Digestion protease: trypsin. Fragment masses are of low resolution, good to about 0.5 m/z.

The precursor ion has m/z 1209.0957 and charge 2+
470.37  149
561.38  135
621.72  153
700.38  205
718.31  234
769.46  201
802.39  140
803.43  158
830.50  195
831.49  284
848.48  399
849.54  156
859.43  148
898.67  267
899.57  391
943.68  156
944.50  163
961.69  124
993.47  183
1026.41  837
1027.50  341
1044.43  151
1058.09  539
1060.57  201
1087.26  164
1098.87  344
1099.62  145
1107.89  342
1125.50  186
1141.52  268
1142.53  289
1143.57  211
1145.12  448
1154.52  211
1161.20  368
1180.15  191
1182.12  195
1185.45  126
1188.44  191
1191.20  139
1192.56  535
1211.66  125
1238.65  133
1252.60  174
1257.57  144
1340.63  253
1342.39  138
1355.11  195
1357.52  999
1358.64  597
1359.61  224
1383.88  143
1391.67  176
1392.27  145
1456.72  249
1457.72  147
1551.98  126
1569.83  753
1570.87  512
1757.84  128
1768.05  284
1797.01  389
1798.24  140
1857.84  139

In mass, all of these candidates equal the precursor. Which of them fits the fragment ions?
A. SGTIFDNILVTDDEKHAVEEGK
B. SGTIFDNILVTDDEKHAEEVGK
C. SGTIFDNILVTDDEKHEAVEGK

Pick B, SGTIFDNILVTDDEKHAEEVGK. Matched b and y ions per candidate: 16 for A, 18 for B and 16 for C.

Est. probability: 99%
Labelled peaks:
y(5)	561.38
b(7)-NH3	718.31
y(7)	769.46
b(8)-H2O	830.50
b(8)-NH3	831.49
b(8)	848.48
b(8) M+1	849.54
b(9)-H2O	943.68
b(9)-NH3	944.50
b(9)	961.69
y(9)	1026.41
y(9) M+1	1027.50
b(19)++	1058.09
b(10)	1060.57
b(20)++	1107.89
y(10)	1141.52
y(11)-H2O	1238.65
y(12)-NH3	1340.63
y(12)	1357.52
y(12) M+1	1358.64
b(13)	1391.67
y(13)	1456.72
y(13) M+1	1457.72
y(14)	1569.83
y(14) M+1	1570.87
a(16)	1757.84
y(16)	1797.01